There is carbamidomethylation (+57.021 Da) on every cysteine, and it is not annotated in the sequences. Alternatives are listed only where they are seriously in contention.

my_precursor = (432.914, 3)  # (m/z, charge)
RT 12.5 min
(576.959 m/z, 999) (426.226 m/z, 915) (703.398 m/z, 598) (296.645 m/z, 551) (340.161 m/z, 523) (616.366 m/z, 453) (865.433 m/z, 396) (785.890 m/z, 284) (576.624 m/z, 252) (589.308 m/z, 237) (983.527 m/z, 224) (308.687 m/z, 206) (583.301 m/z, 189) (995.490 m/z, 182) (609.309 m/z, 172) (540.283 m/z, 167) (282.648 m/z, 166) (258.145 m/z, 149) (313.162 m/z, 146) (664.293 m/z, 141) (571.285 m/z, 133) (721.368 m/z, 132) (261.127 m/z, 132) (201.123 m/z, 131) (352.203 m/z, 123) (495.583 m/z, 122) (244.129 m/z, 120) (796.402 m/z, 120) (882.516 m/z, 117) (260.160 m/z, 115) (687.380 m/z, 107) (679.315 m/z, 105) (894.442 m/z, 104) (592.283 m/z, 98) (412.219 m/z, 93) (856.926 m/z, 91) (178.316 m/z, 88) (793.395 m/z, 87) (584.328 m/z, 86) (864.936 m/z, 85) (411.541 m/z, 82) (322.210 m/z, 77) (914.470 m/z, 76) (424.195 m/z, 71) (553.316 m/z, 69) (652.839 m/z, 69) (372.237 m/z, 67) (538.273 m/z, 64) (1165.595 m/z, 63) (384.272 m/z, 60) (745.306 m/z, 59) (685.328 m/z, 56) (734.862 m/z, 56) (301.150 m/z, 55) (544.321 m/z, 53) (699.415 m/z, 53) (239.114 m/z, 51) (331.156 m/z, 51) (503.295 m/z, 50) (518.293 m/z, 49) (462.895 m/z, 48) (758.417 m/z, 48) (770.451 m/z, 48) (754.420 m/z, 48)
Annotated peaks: {"c8": 882.516, "c11 2+": 584.328, "z9": 914.470, "c3": 384.272, "z5": 544.321, "c7": 754.420}
Match: RIPGPSEKDGIK - 90%
Mods: none | Theoretical neutral mass: 1295.7197 Da | Cleavages seen: 4 of 11 | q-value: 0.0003 | Neutral mass: 1295.720 Da | Stretches of unproven order: R1-P3, G4-E7, D9-I11

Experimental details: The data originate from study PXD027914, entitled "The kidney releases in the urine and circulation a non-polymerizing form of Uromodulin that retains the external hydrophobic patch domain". The sample: organism: Homo sapiens; method: Orbitrap Fusion Lumos, trypsin digest, EThcD. Enzymatic digestion was performed using trypsin. Fragmentation | EThcD.